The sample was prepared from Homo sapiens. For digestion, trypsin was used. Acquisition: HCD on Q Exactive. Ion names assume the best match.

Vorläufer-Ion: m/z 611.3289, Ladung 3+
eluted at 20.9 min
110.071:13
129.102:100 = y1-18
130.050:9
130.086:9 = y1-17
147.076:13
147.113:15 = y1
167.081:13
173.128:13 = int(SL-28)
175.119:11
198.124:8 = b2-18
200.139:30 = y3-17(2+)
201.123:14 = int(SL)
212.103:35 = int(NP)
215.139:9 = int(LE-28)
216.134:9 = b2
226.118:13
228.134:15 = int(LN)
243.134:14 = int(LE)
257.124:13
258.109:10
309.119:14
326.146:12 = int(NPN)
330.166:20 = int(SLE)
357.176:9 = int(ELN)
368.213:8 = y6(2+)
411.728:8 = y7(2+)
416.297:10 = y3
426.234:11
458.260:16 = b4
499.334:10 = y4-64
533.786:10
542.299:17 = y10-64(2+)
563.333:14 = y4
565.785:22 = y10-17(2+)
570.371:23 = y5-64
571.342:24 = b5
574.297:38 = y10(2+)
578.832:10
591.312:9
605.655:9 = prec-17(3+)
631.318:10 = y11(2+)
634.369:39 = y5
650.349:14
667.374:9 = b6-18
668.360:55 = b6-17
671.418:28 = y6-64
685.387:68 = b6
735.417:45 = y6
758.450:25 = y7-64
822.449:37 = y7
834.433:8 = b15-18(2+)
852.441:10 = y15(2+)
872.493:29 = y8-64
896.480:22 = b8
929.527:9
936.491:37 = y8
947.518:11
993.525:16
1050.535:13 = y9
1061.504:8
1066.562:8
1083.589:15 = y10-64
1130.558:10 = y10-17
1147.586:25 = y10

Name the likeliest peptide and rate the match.
KSLELNPNNSTAM(ox)LRK
Assignment confidence: very high, 99%
Next best: none found